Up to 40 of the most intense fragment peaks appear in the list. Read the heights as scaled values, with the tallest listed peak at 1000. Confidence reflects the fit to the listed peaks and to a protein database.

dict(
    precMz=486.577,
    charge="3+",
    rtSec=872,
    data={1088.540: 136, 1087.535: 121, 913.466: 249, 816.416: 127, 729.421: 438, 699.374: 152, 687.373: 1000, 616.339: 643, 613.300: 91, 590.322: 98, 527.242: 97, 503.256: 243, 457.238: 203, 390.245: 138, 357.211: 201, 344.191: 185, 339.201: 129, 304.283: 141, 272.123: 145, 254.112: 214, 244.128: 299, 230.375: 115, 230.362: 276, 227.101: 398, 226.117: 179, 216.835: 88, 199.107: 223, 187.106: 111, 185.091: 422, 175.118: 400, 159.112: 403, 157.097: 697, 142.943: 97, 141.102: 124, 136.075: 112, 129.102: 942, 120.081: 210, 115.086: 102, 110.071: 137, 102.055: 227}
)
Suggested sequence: SPSVSSPEPAEKSR
P(correct): 99%
Molecular formula: C60H100N18O24; Bonds covered: 9 of 13; Neutral mass: 1456.709 Da
Ions assigned: y6 at 687.373, a2 at 157.097, b2 at 185.091, SV-CO internal at 159.112, y1 at 175.118, PE internal at 227.101, a3 at 244.128, y8 at 913.466, Imm-E at 102.055, PE-CO internal at 199.107, b3-H2O at 254.112, y8++ at 457.238, y6++ at 344.191, b3 at 272.123, y3 at 390.245, y10 isotope at 1088.540, y7 at 816.416, y10 at 1087.535, SV internal at 187.106, y5 at 590.322, b6-H2O at 527.242

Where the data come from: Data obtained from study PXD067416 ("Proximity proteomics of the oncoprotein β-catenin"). Organism of origin: Homo sapiens. Experimental condition: strain: HEK293T; material: cells, streptavidin pull-down of biotinylated proteins; treatment: biotin; dose: 500 µM biotin; time: 3 h biotin labelling; medium: DMEM with 10% fetal bovine serum. Digestion was done with trypsin. Spectra were acquired by HCD fragmentation; the instrument was LTQ Orbitrap Velos.